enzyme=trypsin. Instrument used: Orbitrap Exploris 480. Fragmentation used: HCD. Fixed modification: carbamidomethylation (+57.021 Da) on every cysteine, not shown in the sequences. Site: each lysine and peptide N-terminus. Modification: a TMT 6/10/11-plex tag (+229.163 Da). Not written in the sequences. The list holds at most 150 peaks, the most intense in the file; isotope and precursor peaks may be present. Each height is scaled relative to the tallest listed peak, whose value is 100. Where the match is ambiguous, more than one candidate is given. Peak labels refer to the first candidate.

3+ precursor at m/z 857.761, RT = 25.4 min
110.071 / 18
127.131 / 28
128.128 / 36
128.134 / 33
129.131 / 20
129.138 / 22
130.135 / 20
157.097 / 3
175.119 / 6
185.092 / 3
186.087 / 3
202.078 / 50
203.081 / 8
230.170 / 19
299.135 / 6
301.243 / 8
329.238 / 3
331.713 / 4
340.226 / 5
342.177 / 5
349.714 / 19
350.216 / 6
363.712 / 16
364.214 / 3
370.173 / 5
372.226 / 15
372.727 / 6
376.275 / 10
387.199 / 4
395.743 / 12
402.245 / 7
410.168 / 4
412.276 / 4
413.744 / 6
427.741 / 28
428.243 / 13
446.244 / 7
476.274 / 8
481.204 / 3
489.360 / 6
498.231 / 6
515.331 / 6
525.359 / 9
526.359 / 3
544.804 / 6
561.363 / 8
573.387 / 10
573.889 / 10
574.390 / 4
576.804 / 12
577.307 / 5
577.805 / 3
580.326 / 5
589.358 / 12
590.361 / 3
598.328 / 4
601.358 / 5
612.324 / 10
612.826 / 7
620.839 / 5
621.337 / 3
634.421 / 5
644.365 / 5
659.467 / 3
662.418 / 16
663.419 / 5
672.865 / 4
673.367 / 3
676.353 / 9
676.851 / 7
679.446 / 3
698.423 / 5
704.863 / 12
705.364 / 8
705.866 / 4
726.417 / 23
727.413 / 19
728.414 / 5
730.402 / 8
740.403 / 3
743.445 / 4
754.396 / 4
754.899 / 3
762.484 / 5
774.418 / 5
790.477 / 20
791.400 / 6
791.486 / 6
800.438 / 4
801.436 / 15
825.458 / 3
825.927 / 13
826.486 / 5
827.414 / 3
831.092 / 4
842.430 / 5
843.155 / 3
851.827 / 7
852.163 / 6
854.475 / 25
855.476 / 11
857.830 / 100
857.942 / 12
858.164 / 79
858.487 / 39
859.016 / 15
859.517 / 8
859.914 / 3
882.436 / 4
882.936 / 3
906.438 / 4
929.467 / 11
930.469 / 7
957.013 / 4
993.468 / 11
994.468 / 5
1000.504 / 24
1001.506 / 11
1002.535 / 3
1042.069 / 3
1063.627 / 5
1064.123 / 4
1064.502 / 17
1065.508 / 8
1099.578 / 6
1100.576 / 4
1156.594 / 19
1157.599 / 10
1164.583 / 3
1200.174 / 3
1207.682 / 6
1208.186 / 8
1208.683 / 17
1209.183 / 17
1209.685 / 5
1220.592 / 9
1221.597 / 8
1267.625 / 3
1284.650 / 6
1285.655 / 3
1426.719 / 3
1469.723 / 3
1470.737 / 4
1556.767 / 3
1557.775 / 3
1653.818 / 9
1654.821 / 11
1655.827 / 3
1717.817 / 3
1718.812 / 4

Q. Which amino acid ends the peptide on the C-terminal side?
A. R, that is, arginine.

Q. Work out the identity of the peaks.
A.
y1	175.119
y3	402.245
y4	515.331
y6	791.400
y7	906.438
y8	993.468
y9	1064.502
y11	1220.592
y17	1717.817
b1	329.238
b2	476.274
b3	589.358
b4	726.417
b4^2	363.712
b5	854.475
b5^2	427.741
b9^2	576.804
b10^2	612.324
b11^2	676.353
b12^2	704.863
b13^2	754.396
y6-CH4SO	727.413
y6-H2O^2	387.199
y7-CH4SO	842.430
y8-CH4SO	929.467
y9-CH4SO	1000.504
y10-CH4SO	1099.578
y11-CH4SO	1156.594
y12-CH4SO	1284.650
y16-CH4SO	1556.767
y17-CH4SO	1653.818
b2-CH4SO	412.276
b3-CH4SO	525.359
b4-CH4SO	662.418
b5-CH4SO	790.477
b16-NH3^2	882.436
a1	301.243
a3	561.363
a4	698.423
GGA internal	186.087
PSGG internal	299.135
QPSG internal	370.173
PSGGAQ internal	498.231
immonium H	110.071
tag ion	230.170
reporter ion	127.131
reporter ion	128.128
reporter ion	128.134
reporter ion	129.131
reporter ion	129.138
reporter ion	130.135
b4^2 M+1	364.214
b5^2 M+1	428.243
b3-CH4SO M+1	526.359
b9^2 M+1	577.307
b9^2 M+2	577.805
b3 M+1	590.361
b10^2 M+1	612.826
b4-CH4SO M+1	663.419
b11^2 M+1	676.851
b12^2 M+1	705.364
b12^2 M+2	705.866
y6-CH4SO M+1	728.414
b13^2 M+1	754.899
b5-CH4SO M+1	791.486
b5 M+1	855.476
b16-NH3^2 M+1	882.936
y8-CH4SO M+1	930.469
y8 M+1	994.468
y9-CH4SO M+1	1001.506
y9 M+1	1065.508
y10-CH4SO M+1	1100.576
y11-CH4SO M+1	1157.599
y11 M+1	1221.597
y12-CH4SO M+1	1285.655
y16-CH4SO M+1	1557.775
y17-CH4SO M+1	1654.821
y17-CH4SO M+2	1655.827
y17 M+1	1718.812

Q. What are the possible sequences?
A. VM[Oxidation]IHQPSGGAQGVASDM[Oxidation]EINLR (0.90)

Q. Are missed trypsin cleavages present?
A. No missed sites.

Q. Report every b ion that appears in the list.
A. b1, b2, b3, b4, b5, b9, b10, b11, b12 and b13.

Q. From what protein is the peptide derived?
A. ATP-dependent Clp protease proteolytic subunit (clpP, A0A0N0ZYY9, Chryseobacterium indologenes), residues 151 to 172 (other genes whose proteins hold it: 1).

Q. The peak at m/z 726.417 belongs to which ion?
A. At m/z 726.417: b4, corresponding to the first 4 residues (VMIH), charge 1+.